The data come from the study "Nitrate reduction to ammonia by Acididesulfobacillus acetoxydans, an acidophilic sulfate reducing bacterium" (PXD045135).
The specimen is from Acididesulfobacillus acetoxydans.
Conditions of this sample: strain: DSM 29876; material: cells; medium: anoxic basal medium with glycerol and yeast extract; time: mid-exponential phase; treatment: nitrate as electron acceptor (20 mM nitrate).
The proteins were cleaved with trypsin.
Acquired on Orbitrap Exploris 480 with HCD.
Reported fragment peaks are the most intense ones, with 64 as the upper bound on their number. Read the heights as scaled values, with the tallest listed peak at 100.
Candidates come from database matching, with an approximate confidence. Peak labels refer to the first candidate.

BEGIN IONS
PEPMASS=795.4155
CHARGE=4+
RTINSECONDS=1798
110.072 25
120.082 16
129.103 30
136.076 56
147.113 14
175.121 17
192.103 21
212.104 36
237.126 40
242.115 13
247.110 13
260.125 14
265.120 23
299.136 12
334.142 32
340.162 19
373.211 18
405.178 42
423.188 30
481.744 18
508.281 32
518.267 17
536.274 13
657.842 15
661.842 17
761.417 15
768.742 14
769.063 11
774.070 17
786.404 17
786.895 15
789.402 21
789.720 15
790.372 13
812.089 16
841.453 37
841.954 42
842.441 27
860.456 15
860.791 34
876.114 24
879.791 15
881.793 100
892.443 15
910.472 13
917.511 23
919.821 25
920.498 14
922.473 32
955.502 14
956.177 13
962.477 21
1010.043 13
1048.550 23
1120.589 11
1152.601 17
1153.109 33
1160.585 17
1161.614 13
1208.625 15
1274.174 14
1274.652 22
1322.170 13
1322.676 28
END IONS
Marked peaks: y1 +K (147.113), y14^2+ (841.453), y17^2+ +SLH (1010.043), y20^2+ +GDL (1152.601), y20^3+ (768.742), y23^2+ +PNQ (1322.170), y23^3+ (881.793), b2 +YT (265.120), b4 +SA (423.188), b5 +L (536.274), b11 (1160.585), y1-18 (129.103), b2-18 (247.110), b3-18 (334.142), b4-18 (405.178), b5-18 (518.267), b15-17^2+ (789.402), a2 (237.126), a5 (508.281), int. TSA-18 (242.115), int. TSA (260.125), int. PNQ (340.162), int. TSAL (373.211), H immonium (110.072), F immonium (120.082), Y immonium (136.076), y14^2+ M+1 (841.954), y20^2+ M+1 (1153.109), y23^2+ M+1 (1322.676)
Peptide call: YTSALPNQGDLSLHPIGTGPFM[Oxidation]FKEWKK (good, 90%)
Mods: oxidation on M22 | Elemental formula: C147H220N36O41S | Matched intensity: 55% | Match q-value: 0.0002 | Protein match: Heme-binding protein A (DEACI_2838, A0A8S0Y3K4) | Measured neutral mass: 3177.633 Da | Stretches of unproven order: Y1-T2, S3-A4, P6-Q8, G9-L11, S12-H14, P15-K27